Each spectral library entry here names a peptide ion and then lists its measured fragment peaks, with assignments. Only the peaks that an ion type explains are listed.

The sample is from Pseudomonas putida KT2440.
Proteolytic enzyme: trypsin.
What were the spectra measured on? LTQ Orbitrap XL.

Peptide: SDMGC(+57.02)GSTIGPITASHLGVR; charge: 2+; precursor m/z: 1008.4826
(175.119, 7) [y(1)]
(331.208, 8) [y(3)]
(444.291, 2) [y(4)]
(581.348, 2) [y(5)]
(668.377, 7) [y(6)]
(739.428, 2) [y(7)]
(778.251, 4) [b(8)-H2O]
(840.467, 14) [y(8)]
(907.448, 7) [y(18)++]
(999.974, 4) [prec-NH3++]
(1050.599, 32) [y(10)]
(1107.621, 100) [y(11)]
(1220.711, 21) [y(12)]
(1321.752, 13) [y(13)]
(1408.783, 2) [y(14)]
(1465.803, 10) [y(15)]
Reliability: firm, 99%